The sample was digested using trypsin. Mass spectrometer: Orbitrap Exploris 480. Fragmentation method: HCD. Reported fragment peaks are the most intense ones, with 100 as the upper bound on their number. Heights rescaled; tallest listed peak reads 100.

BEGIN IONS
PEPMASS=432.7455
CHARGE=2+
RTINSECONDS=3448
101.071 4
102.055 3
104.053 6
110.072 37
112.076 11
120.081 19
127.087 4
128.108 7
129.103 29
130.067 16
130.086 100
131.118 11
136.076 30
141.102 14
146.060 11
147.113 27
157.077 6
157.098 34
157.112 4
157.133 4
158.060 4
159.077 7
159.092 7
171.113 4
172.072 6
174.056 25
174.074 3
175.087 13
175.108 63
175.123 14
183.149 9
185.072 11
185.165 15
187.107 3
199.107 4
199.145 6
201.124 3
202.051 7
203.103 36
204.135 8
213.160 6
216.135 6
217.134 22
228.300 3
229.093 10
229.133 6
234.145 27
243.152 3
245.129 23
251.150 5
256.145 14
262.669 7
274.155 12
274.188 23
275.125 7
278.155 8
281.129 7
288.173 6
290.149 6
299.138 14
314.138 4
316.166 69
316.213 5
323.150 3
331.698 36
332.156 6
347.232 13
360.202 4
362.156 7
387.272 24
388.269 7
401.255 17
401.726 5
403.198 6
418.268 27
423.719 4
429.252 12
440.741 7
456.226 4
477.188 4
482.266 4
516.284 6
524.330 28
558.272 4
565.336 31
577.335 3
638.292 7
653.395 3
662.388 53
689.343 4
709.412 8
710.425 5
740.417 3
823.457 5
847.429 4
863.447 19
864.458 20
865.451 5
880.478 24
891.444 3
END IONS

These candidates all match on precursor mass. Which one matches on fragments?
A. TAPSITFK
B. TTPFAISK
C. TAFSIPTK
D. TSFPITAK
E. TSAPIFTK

B - TTPFAISK.

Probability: 99%
Peak labels: y1-NH3 at 130.09, PFA internal at 316.17, a2 at 175.11, y6 at 662.39, b2 at 203.10, y6^2+ at 331.70, y5 at 565.34, y1-H2O at 129.10, y1 at 147.11, y2 at 234.15, y4 at 418.27, immonium F at 120.08, y3 at 347.23, PFAI internal at 429.25, PFAIS internal at 516.28, y2-H2O at 216.14, y4-NH3^2+ at 201.12